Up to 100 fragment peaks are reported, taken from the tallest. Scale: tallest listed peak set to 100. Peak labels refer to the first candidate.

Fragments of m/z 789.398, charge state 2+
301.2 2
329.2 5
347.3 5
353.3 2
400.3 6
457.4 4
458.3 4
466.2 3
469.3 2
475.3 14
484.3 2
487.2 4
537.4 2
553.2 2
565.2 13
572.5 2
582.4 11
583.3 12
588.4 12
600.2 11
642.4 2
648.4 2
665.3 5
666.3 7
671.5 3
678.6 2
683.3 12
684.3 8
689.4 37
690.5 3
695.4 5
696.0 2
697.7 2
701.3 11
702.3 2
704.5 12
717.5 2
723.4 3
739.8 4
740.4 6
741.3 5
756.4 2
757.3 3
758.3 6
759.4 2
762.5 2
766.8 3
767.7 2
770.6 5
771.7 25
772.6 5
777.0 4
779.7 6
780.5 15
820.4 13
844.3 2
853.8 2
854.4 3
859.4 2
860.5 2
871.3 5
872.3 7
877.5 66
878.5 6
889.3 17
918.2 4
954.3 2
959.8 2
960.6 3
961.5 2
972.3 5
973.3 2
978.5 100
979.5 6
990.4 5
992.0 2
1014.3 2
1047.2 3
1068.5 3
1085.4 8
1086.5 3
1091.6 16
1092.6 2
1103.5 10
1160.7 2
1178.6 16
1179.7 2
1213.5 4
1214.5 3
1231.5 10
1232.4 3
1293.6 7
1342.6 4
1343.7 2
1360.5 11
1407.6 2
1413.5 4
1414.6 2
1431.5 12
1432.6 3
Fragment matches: 347.3: y3 +EAK, 475.3: y4 +Q, 588.4: y5 +L, 689.4: y6 +T, 820.4: y7 +M, 877.5: y8 +G, 978.5: y9 +T, 1091.6: y10 +I, 1178.6: y11 +S, 1293.6: y12 +D, 1407.6: y13 +N, 704.5: y13++, 739.8: y14++ +A, 400.3: b4, 487.2: b5 +S, 600.2: b6 +I, 701.3: b7 +T, 758.3: b8 +G, 889.3: b9 +M, 990.4: b10 +T, 1103.5: b11 +L, 1231.5: b12 +Q, 1360.5: b13 +E, 329.2: y3-H2O, 859.4: y8-H2O, 469.3: b5-H2O, 583.3: b6-NH3, 683.3: b7-H2O, 740.4: b8-H2O, 871.3: b9-H2O, 872.3: b9-NH3, 1085.4: b11-H2O, 1342.6: b13-H2O, 1413.5: b14-H2O, 780.5: prec-H2O++, 690.5: y6 13C, 702.3: b7 13C, 759.4: b8 13C, 878.5: y8 13C, 979.5: y9 13C, 1092.6: y10 13C, 1179.7: y11 13C, 1232.4: b12 13C
Possible sequences:
1. VANDSITGMTLQEAK [firm, 99%]
Mods: none | Molecular formula: C65H112N18O25S | Cleavages seen: 13 of 14 | Measured neutral mass: 1576.781 Da | Stretches of unproven order: A14-K15

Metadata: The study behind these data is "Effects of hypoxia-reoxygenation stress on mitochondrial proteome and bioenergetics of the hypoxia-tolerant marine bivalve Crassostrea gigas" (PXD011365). Material from Magallana gigas was analysed. Experimental condition: material: gill mitochondria. The protease here was trypsin. Method used for fragmentation: CID. Fragment tolerance: 0.5 m/z.